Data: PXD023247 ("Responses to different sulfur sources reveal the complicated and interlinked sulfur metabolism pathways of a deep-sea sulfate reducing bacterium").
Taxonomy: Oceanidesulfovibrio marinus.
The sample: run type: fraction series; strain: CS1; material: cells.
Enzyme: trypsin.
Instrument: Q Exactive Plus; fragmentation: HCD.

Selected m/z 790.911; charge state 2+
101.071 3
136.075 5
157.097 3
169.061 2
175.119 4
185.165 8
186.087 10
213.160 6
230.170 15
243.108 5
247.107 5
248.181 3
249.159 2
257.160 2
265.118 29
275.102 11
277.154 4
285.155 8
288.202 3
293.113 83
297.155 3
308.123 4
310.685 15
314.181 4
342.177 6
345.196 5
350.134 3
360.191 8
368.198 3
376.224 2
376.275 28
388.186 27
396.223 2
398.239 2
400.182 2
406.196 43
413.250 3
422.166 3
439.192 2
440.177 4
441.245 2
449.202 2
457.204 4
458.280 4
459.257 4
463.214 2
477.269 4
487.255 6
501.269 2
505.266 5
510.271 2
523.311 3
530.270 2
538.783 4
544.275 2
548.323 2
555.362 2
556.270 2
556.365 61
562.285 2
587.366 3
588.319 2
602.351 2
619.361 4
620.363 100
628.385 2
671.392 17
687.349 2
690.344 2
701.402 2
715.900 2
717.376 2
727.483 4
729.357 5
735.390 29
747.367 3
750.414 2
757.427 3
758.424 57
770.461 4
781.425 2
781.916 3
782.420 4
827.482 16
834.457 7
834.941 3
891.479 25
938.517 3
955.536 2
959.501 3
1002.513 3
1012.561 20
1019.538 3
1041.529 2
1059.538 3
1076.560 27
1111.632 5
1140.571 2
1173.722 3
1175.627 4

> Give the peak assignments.
376.275 y1+ | 523.311 y2+ | 620.363 y3+ | 735.390 y4+ | 834.457 y5+ | 891.479 y6+ | 1019.538 y7+ | 510.271 y7++ | 1076.560 y8+ | 538.783 y8++ | 1175.627 y9+ | 588.319 y9++ | 293.113 b2+ | 406.196 b3+ | 505.266 b4+ | 562.285 b5+ | 690.344 b6+ | 747.367 b7+ | 556.365 y3-CH4SO+ | 602.351 y3-H2O+ | 671.392 y4-CH4SO+ | 717.376 y4-H2O+ | 770.461 y5-CH4SO+ | 827.482 y6-CH4SO+ | 955.536 y7-CH4SO+ | 1002.513 y7-NH3+ | 501.269 y7-H2O++ | 1012.561 y8-CH4SO+ | 1059.538 y8-NH3+ | 530.270 y8-NH3++ | 1111.632 y9-CH4SO+ | 275.102 b2-H2O+ | 388.186 b3-H2O+ | 487.255 b4-H2O+ | 544.275 b5-H2O+ | 729.357 b7-H2O+ | 265.118 a2+ | 477.269 a4+ | 157.097 internal VG | 185.165 internal LV-CO | 186.087 internal GQ | 213.160 internal LV | 243.108 internal GQG | 249.159 internal YL-CO | 277.154 internal YL | 285.155 internal VGQ | 342.177 internal VGQG | 376.224 internal YLV | 398.239 internal LVGQ | 400.182 internal QGVD | 101.071 imm. Q | 136.075 imm. Y | 230.170 tag ion

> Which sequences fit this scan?
* EYLVGQGVDPM(+15.99)K(+229.16) - very strong, 99%

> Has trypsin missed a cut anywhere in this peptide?
No.

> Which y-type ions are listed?
y1, y2, y3, y4, y5, y6, y7, y8 and y9.